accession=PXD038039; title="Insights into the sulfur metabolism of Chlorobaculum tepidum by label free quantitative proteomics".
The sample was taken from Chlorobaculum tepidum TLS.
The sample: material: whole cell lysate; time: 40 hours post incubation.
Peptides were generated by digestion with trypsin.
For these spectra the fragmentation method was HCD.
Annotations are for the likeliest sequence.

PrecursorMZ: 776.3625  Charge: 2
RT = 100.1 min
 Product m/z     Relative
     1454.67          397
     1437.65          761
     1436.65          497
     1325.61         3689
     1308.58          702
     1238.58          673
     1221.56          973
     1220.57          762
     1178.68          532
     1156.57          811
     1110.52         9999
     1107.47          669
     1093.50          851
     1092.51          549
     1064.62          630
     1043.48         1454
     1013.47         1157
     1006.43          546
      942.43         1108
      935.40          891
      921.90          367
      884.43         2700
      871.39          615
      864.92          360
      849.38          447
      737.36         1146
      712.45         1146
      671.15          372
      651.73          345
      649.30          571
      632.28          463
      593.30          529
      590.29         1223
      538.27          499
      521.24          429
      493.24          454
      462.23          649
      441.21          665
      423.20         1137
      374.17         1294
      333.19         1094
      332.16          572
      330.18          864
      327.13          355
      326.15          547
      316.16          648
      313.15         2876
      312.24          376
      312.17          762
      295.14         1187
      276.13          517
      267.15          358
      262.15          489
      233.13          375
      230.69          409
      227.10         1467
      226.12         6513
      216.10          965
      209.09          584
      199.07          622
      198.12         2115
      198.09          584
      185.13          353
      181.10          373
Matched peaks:
  185.13 b2
  332.16 b3
  593.30 y5-CH4SO
  871.39 y7-CH4SO
  935.40 y7
  942.43 y8-CH4SO
  1006.43 y8
  1043.48 y9-CH4SO
  1107.47 y9
  1156.57 y10-CH4SO
  1220.57 y10
Best candidate: IAM(+15.99)LTAYDYTM(+15.99)AR, 90%
PTMs: oxidation on M3 and oxidation on M11
Elemental formula: C67H106N16O22S2
Monoisotopic mass: 1550.7109 Da
Intensity explained: 12%
Bonds covered: 5 of 12
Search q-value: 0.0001
Protein: 3-methyl-2-oxobutanoate hydroxymethyltransferase (panB, Q8KCS2)
Protein's organism: Chlorobaculum tepidum
Order taken from the database: I1-A2, Y7-R13